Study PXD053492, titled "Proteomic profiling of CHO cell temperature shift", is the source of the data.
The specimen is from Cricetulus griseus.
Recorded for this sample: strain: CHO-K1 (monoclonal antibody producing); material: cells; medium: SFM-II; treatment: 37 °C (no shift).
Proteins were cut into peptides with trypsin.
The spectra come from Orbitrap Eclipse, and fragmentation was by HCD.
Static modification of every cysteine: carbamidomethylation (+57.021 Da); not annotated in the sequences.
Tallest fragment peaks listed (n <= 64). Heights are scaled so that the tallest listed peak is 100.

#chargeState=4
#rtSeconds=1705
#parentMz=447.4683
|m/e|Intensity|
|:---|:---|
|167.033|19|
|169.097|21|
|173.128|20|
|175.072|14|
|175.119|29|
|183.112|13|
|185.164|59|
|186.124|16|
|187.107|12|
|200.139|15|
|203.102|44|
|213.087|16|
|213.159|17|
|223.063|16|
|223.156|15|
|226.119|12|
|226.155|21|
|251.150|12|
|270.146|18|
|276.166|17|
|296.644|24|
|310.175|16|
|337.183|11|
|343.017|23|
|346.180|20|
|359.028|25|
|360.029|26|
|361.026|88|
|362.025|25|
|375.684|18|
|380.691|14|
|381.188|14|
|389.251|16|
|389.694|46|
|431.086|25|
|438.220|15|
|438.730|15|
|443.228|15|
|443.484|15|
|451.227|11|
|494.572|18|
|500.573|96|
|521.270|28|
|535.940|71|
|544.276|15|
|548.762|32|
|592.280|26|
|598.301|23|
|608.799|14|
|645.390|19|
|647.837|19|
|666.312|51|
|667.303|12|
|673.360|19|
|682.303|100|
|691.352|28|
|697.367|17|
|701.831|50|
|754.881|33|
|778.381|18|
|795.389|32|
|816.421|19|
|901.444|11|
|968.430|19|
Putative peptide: SSLPADESVKDHSTTGR [99%]
Modifications: none
Monoisotopic mass: 1785.8493 Da
Error: -2.9 ppm
Matched intensity: 29%
From protein: Protein sel-1 homolog 1 (Sel1l, G3HA80)
Protein positions: 37-53
Organism: Cricetulus griseus
Precursor neutral mass: 1785.844 Da
Residues whose order the peaks leave open: S8-V9, K10-H12, S13-G16
Matched peaks:
- b7-18, 682.303
- y14^3, 500.573
- y12^2, 666.312
- y13^2, 701.831
- y1, 175.119
- y5, 521.270
- b3-18, 270.146
- y14^4, 375.684
- y10^2, 544.276
- int. KDH, 381.188
- b2, 175.072
- y11^2, 608.799
- y8^2, 451.227
- y8, 901.444